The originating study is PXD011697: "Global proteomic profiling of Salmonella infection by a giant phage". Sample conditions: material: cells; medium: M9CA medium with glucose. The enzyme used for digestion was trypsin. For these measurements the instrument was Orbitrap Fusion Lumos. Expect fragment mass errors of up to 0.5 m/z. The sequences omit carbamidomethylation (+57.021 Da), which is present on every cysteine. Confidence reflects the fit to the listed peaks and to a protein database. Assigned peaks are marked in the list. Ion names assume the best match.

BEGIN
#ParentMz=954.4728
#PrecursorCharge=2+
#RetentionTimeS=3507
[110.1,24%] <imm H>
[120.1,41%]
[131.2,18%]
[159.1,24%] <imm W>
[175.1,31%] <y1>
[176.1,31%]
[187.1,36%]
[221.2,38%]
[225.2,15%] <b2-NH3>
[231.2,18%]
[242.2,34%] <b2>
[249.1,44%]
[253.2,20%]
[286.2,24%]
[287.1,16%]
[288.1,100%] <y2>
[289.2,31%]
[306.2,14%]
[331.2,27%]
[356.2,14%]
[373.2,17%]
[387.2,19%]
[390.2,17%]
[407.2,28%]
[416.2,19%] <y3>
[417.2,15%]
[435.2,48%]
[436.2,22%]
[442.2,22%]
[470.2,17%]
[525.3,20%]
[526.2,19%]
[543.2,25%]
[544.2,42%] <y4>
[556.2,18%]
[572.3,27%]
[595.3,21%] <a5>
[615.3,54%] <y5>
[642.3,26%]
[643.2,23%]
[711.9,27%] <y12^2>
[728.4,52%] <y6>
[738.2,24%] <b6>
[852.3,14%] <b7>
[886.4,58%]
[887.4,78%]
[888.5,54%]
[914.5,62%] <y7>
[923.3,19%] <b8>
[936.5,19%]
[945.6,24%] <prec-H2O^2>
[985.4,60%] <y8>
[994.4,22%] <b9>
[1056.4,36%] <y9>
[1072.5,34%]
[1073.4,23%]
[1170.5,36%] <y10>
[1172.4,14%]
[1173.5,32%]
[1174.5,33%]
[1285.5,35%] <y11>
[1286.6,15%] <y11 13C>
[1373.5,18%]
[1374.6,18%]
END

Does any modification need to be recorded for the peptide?
Nope.

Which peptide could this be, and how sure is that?
LQEDHDNAAWLAQQLR
Estimated confidence: 0.99
Runners-up: none found

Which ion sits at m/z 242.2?
For m/z 242.2, the assignment is b2: the first 2 residues (LQ), charge 1+.